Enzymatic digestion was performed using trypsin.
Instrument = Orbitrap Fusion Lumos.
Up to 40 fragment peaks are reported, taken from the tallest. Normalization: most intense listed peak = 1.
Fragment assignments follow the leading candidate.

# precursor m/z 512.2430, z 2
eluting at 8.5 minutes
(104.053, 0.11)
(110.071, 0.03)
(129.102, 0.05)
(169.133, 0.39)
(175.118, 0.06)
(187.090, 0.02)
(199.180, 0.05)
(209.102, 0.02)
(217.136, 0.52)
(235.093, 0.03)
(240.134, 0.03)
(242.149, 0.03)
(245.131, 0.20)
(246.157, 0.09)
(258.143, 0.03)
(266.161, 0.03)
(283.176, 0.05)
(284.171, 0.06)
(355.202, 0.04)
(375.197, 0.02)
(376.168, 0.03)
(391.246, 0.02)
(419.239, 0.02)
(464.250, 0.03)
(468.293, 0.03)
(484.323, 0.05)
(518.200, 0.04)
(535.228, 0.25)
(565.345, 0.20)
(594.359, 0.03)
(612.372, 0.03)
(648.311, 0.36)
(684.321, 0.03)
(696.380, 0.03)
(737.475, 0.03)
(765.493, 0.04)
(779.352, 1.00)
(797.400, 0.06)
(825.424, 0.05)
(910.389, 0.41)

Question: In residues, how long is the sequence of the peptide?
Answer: A total of 8 residues.

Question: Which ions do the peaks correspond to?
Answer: 175.118 (y1); 246.157 (y2); 375.197 (y3); 535.228 (y4); 648.311 (y5); 779.352 (y6); 910.389 (y7); 245.131 (b2); 376.168 (b3); 518.200 (y4-NH3); 217.136 (a2); 104.053 (immonium M)

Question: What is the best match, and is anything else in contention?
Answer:
- IMMLC(+57.02)EAR (0.99)

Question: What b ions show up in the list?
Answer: b2 and b3.